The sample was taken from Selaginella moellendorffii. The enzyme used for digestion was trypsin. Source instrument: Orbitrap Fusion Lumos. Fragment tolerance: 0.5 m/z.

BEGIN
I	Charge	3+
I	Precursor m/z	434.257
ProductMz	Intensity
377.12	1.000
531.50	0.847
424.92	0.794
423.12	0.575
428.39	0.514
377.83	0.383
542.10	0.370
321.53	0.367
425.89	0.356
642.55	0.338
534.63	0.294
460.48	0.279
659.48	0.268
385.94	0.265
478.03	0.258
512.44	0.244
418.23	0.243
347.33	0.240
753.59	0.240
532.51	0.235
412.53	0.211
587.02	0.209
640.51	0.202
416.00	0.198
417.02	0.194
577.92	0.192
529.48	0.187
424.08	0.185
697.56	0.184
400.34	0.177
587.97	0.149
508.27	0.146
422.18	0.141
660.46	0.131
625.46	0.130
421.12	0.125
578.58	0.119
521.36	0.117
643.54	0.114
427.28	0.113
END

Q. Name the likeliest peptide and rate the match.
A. KRDELQALLSK (firm, 99%)

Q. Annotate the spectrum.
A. {"y3": 347.33, "y4": 460.48, "y5": 531.50, "y6": 659.48, "y10(2+)": 587.02, "b3": 400.34, "b4": 529.48, "b5": 642.55, "b8(2+)": 478.03, "b9(2+)": 534.63, "b7-H2O(2+)": 412.53, "b6(2+) or b10(3+)": 385.94, "b10(2+) or y10-H2O(2+)": 577.92, "parent-H2O(3+)": 428.39, "y5 isotope": 532.51, "b5 isotope": 643.54, "y6 isotope": 660.46}